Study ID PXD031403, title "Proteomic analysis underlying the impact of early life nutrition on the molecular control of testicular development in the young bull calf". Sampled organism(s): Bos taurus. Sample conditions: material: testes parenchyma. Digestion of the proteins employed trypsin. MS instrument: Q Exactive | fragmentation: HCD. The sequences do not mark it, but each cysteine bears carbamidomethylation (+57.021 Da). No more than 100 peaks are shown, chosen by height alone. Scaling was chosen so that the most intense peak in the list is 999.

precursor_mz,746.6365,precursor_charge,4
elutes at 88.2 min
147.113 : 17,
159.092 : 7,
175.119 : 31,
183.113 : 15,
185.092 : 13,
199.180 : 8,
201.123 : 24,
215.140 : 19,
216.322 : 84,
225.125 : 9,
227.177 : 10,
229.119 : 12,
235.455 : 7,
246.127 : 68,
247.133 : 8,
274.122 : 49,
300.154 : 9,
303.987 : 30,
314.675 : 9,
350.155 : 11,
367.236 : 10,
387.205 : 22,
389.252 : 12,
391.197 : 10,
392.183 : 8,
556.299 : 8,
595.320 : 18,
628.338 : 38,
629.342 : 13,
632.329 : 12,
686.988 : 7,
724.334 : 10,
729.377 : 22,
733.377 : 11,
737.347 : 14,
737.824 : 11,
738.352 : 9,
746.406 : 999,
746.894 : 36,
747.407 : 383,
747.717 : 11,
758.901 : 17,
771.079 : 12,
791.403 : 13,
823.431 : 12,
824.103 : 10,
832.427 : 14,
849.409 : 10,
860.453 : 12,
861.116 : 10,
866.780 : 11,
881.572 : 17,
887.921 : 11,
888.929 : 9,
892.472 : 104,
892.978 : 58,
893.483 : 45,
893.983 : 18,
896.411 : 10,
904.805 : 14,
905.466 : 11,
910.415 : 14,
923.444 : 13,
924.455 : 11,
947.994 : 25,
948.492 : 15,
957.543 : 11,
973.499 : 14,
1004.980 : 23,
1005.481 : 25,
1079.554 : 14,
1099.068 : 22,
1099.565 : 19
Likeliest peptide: CLIEGTIDGLQPGLHGLHVHQFGDLTR [strong, 90%]
Modifications: only the fixed ones; Chemical formula: C131H207N39O39S; Explained intensity: 21%; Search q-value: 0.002; Protein match: Copper chaperone for superoxide dismutase (CCS, E1BE86); Observed mass: 2982.517 Da; Order not shown by the fragments: C1-L2, G5-I7, D8-Q11, P12-L14, H15-V19, H20-D24, L25-T26
Annotated peaks:
| m/z | ion |
|---|---|
| 175.119 | y1 |
| 389.252 | y3 |
| 973.499 | y8 |
| 758.901 | y13(2+) |
| 892.472 | y16(2+) |
| 595.320 | y16(3+) |
| 1099.068 | y20(2+) |
| 823.431 | y23(3+) |
| 274.122 | b2 |
| 387.205 | b3 |
| 947.994 | b18-NH3(2+) |
| 246.127 | a2 |
| 300.154 | internal-IEG |
| 247.133 | a2 isotope |
| 892.978 | y16(2+) isotope |
| 893.483 | y16(2+) 2nd isotope |
| 893.983 | y16(2+) 3rd isotope |
| 948.492 | b18-NH3(2+) isotope |
| 1099.565 | y20(2+) isotope |